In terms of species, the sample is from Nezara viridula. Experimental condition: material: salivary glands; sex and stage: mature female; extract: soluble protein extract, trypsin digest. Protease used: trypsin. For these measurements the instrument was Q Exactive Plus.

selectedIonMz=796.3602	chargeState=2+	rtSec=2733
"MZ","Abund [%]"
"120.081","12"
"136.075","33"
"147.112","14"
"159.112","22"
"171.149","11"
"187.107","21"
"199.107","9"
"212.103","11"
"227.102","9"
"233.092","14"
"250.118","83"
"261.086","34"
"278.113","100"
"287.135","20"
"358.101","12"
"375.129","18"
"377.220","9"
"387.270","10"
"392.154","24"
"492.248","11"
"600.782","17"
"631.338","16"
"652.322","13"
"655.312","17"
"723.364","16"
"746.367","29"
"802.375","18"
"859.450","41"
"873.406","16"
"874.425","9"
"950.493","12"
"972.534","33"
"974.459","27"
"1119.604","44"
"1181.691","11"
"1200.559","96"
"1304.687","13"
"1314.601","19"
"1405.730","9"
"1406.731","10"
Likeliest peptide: NYNPETAFYDMVK (99%)
Chemical formula: C72H102N16O23S
Calculated monoisotopic mass: 1590.7024 Da
Protein: Mitochondrial cytochrome c oxidase subunit VIc/VIIs domain-containing protein (NEZAVI_LOCUS3465, A0A9P0EF77)
Species: Nezara viridula
Observed mass: 1590.706 Da
Order not shown by the fragments: N1-Y2, P4-E5, M11-V12
Fragment ions:
278.113  b2
1200.559  y10
250.118  a2
261.086  b2-NH3
136.075  Imm-Y
974.459  y8
392.154  b3
1314.601  y11
375.129  b3-NH3
802.375  y6
600.782  y10++
655.312  y5
873.406  y7
147.112  y1
120.081  Imm-F
492.248  y4
212.103  int(NP)
227.102  int(PE)
377.220  y3
199.107  int(PE-CO)